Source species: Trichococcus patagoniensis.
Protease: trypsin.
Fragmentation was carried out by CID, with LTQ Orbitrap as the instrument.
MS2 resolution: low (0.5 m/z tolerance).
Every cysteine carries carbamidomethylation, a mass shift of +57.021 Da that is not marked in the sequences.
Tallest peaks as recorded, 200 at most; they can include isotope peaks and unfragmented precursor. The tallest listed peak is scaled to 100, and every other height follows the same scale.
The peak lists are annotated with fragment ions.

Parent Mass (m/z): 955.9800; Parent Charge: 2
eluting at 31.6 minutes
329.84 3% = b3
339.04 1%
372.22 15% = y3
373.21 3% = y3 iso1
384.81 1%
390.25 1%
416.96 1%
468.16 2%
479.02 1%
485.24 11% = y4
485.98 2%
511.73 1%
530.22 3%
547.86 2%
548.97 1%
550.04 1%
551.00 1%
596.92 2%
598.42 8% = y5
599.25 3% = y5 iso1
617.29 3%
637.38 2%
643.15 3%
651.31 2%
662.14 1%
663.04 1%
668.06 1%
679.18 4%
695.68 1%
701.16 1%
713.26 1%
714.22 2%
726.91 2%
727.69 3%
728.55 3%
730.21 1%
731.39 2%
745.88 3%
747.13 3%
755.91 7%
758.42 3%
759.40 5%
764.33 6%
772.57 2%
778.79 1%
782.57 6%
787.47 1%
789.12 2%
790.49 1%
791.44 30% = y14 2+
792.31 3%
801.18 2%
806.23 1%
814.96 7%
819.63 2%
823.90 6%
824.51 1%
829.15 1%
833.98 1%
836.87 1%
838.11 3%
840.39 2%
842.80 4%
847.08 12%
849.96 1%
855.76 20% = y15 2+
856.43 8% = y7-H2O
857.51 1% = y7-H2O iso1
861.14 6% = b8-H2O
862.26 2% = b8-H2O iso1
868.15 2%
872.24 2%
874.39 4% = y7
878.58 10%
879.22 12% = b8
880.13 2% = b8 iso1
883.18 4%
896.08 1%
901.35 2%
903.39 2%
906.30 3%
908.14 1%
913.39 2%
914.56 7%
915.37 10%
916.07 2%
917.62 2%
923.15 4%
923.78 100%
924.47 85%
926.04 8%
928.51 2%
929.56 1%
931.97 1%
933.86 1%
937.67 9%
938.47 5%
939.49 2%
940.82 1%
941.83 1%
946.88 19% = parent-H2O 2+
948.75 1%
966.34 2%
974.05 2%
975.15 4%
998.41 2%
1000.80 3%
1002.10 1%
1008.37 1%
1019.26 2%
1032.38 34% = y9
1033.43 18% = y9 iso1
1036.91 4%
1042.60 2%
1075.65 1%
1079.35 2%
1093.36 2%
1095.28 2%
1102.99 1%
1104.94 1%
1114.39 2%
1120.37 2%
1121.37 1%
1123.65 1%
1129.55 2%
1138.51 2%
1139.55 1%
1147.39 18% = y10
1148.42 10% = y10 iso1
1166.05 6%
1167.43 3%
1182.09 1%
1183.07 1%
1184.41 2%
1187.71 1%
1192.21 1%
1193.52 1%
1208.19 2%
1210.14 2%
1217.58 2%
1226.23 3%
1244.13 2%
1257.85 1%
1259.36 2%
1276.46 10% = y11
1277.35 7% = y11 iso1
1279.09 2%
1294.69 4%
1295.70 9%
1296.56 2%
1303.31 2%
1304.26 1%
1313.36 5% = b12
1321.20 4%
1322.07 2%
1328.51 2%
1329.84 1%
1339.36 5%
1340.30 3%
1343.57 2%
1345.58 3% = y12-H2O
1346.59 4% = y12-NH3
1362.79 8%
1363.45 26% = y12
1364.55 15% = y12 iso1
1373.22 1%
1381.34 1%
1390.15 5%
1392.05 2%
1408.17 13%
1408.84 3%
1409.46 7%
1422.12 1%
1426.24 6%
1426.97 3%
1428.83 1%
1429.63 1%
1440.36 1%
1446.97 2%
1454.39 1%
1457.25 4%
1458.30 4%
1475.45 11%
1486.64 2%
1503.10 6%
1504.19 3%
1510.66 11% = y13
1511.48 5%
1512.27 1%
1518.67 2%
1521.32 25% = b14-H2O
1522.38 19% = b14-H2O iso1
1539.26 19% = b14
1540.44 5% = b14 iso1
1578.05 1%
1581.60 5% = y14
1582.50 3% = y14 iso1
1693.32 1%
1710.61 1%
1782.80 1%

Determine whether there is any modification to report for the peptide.
Yes - oxidation on M5.

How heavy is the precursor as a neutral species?
1909.945 Da [(m/z − 1.00728) × 2].

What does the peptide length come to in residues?
17 residues.

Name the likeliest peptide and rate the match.
1) SIEAM[Oxidation]SEDGTFELLPKK, high, 99%

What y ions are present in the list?
y3, y4, y5, y7, y9, y10, y11, y12, y13, y14 and y15.

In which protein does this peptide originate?
Small ribosomal subunit protein uS2 (rpsB, A0A2T5IKB4), residues 116 to 132.